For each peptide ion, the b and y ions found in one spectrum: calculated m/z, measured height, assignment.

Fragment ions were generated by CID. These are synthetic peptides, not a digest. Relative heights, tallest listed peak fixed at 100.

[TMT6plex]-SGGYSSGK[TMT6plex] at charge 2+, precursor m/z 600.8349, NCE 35
304.184	4	y4 2+
317.202	47	b1
374.224	36	b2
376.276	57	y1
414.227	10	y6 2+
431.245	85	b3
433.297	74	y2
520.329	79	y3
594.308	100	b4
607.361	97	y4
681.341	52	b5
768.373	17	b6
770.425	35	y5
825.394	35	b7
827.446	59	y6
884.468	91	y7

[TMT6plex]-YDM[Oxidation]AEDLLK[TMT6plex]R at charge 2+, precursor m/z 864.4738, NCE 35
393.234	5	b1
437.290	2	y5 2+
501.811	2	y6 2+
508.260	50	b2
532.377	3	y2
610.847	29	y8 2+
645.461	4	y3
655.296	2	b3
668.361	3	y9 2+
726.333	3	b4
758.545	100	y4
777.418	7	b9 2+
855.376	34	b5
873.572	19	y5
970.403	46	b6
1002.615	3	y6
1073.652	7	y7
1083.487	3	b7
1196.571	3	b8
1220.687	17	y8
1335.714	5	y9
1553.829	7	b9

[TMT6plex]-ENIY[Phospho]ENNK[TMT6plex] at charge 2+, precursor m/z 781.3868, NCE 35
359.213	9	b1
376.276	13	y1
473.256	10	b2
490.319	8	y2
586.340	7	b3
602.284	1	y7 2+
604.362	9	y3
733.404	100	y4
829.369	3	b4
958.412	9	b5
976.434	9	y5
1072.455	9	b6
1089.518	8	y6
1186.498	11	b7
1203.561	11	y7

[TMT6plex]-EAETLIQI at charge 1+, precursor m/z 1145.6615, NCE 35
359.213	2	b1
430.250	2	b2
559.292	14	b3
660.340	19	b4
773.424	64	b5
787.456	2	y7
886.508	100	b6
1014.567	92	b7

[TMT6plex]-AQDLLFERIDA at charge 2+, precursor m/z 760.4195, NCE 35
301.207	4	b1
429.266	4	b2
474.267	7	y4
488.777	2	y8 2+
544.293	49	b3
546.290	2	y9 2+
601.840	20	b8 2+
603.310	5	y5
657.377	17	b4
658.382	11	b9 2+
715.896	100	b10 2+
750.378	2	y6
770.461	11	b5
863.462	3	y7
917.529	8	b6
976.546	33	y8
1046.572	8	b7
1091.573	3	y9
1202.673	2	b8
1219.632	3	y10

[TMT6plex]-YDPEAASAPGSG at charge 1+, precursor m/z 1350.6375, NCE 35
393.234	1	b1
508.260	50	b2
605.313	1	b3
734.356	16	b4
805.393	17	b5
843.384	12	y10
876.430	25	b6
963.462	37	b7
1034.499	100	b8
1131.552	2	b9
1188.573	4	b10
1275.605	11	b11

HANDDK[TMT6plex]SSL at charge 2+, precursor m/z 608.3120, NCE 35
209.103	28	b2
219.134	1	y2
306.166	7	y3
323.146	3	b3
332.216	1	y4 2+
389.729	3	y5 2+
438.173	24	b4
447.243	3	y6 2+
455.733	27	b6 2+
499.249	20	b7 2+
504.264	1	y7 2+
539.783	6	y8 2+
542.765	35	b8 2+
553.200	28	b5
663.424	35	y4
778.451	28	y5
893.478	24	y6
997.490	1	b7
1007.521	100	y7
1078.558	36	y8

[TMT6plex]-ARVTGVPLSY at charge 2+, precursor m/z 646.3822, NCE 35
269.113	13	y2
357.727	5	b5 2+
382.197	1	y3
407.261	15	b6 2+
455.787	49	b7 2+
457.308	3	b2
479.250	31	y4
512.329	62	b8 2+
556.377	87	b3
578.318	1	y5
657.424	1	b4
714.446	8	b5
813.514	100	b6
991.557	1	y9
1023.651	21	b8
1110.683	3	b9

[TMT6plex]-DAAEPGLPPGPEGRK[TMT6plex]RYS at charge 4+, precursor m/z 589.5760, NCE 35
459.260	3	y10 3+
487.271	5	b3
491.611	100	y11 3+
529.305	3	y12 3+
562.822	2	y7 2+
580.663	21	y14 3+
616.314	18	b4
639.859	3	y9 2+
671.036	1	y17 3+
688.386	24	y10 2+
736.912	83	y11 2+
770.388	18	b6
793.454	2	y12 2+
821.965	4	y13 2+
870.491	6	y14 2+
883.472	19	b7